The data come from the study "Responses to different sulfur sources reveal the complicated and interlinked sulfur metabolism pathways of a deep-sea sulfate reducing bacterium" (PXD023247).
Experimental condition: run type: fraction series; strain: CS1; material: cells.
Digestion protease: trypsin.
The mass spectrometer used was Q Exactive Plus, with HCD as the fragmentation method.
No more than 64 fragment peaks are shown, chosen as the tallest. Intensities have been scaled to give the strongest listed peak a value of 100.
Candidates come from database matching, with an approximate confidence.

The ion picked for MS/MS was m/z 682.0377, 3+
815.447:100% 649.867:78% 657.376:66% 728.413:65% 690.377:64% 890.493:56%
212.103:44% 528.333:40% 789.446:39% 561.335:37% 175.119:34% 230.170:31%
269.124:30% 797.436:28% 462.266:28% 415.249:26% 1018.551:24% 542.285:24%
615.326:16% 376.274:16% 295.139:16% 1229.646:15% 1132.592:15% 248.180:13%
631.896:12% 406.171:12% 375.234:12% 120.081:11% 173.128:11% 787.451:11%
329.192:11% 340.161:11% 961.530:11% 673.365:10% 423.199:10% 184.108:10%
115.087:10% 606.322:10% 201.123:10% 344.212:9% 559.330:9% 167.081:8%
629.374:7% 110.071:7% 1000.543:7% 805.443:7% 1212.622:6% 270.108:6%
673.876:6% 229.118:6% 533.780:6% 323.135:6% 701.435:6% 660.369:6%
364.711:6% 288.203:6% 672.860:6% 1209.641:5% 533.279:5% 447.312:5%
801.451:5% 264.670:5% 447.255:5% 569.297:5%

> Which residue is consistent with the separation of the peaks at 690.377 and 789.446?
The gap comes to 99.069. The residue that fits is valine (V), residue mass 99.068.

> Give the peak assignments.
{"173.128": "int TV-CO", "175.119": "y(1)", "184.108": "int PN-CO", "201.123": "int TV", "212.103": "int PN", "229.118": "int VE", "230.170": "whole tag", "269.124": "int PNG", "288.203": "y(2)", "340.161": "int PNGA", "344.212": "b(1)", "375.234": "y(3)", "415.249": "b(2)", "462.266": "y(4)", "528.333": "b(3)", "561.335": "y(5)", "606.322": "y(12)-H2O 2+", "615.326": "y(12) 2+", "657.376": "b(4)", "690.377": "y(6)", "728.413": "b(5)", "787.451": "a(6)", "789.446": "y(7)", "797.436": "b(6)-H2O", "815.447": "b(6)", "890.493": "y(8)", "961.530": "y(9)", "1000.543": "y(10)-H2O", "1018.551": "y(10)", "1132.592": "y(11)", "1212.622": "y(12)-NH3", "1229.646": "y(12)"}

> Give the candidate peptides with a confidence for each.
[+229.1629]-NAIEASPNGATVEVSSLR [near certain]

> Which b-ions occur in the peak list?
b1, b2, b3, b4, b5 and b6.